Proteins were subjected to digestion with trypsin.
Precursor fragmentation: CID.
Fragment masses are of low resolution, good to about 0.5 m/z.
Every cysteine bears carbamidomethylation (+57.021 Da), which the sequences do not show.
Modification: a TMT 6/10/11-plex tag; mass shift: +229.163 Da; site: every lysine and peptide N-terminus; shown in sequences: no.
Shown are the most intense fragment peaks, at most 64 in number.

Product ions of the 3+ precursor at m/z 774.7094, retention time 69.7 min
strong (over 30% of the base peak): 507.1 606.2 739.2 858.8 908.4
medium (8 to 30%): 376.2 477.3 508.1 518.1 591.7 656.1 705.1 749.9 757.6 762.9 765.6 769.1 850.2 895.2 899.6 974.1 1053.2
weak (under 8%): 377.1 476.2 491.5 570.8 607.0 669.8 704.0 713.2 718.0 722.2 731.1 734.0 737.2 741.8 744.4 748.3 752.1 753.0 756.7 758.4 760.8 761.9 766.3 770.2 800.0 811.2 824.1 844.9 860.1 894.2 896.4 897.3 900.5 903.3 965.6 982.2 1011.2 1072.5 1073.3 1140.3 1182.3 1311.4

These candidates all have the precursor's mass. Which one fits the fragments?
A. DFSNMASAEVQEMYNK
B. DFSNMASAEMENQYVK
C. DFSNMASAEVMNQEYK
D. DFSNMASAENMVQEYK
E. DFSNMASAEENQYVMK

The answer is DFSNMASAEENQYVMK, option E. Totals of matched b and y ions: 9 for A, 10 for B, 9 for C, 9 for D and 15 for E.

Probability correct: 0.99
Identified fragments: 376.2 (y1); 377.1 (y1 iso1); 507.1 (y2); 508.1 (y2 iso1); 518.1 (b8-H2O++); 591.7 (b9++); 606.2 (y3); 607.0 (y3 iso1); 656.1 (b10++); 713.2 (b11++); 749.9 (y11++); 769.1 (y4); 770.2 (y4 iso1); 824.1 (b5); 850.2 (b13-H2O++ or b13-NH3++); 858.8 (b13++); 895.2 (b6); 897.3 (y5); 908.4 (b14++); 974.1 (b15++); 982.2 (b7); 1053.2 (b8); 1140.3 (y7); 1182.3 (b9); 1311.4 (b10)